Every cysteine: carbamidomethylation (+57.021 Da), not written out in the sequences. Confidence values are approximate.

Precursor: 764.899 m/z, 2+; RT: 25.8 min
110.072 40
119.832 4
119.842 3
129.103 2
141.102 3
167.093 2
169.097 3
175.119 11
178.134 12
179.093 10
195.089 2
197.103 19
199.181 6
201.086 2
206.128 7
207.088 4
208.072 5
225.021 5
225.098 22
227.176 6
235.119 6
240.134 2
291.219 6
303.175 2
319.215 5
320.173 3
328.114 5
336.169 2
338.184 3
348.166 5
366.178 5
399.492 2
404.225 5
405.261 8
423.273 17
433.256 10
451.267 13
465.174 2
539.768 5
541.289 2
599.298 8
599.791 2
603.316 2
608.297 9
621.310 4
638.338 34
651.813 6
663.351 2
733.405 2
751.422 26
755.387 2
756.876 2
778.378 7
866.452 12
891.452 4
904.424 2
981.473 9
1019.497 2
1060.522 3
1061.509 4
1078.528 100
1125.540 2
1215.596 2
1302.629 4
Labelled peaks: 110.072 H immonium, 175.119 y1, 197.103 internal SH-CO, 199.181 a2, 207.088 internal SH-H2O, 225.098 internal SH, 227.176 b2, 235.119 internal HP, 303.175 y2, 320.173 internal LSH-H2O, 328.114 internal PDD, 336.169 internal PHT, 338.184 internal LSH, 404.225 y3, 423.273 a4, 433.256 b4-H2O, 451.267 b4, 465.174 internal HPDD, 539.768 y9^2, 541.289 y4, 599.298 y10-H2O^2, 599.791 y10-NH3^2, 608.297 y10^2, 621.310 y5-NH3, 638.338 y5, 651.813 y11^2, 663.351 b6, 733.405 y6-H2O, 751.422 y6, 778.378 b7, 866.452 y7, 891.452 b8, 981.473 y8, 1060.522 y9-H2O, 1061.509 y9-NH3, 1078.528 y9, 1215.596 y10, 1302.629 y11
First choice: LLSHPDDIPHTQR (confident)
PTMs: none
Formula: C66H105N21O21
Share of listed intensity explained: 80%
Cleavages seen: 11 of 12
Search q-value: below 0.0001
Neutral mass: 1527.783 Da

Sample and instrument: Source species: Streptomyces peucetius subsp. caesius. The protease here was trypsin. The peptide ions were fragmented by HCD; the mass spectrometer was Q Exactive HF.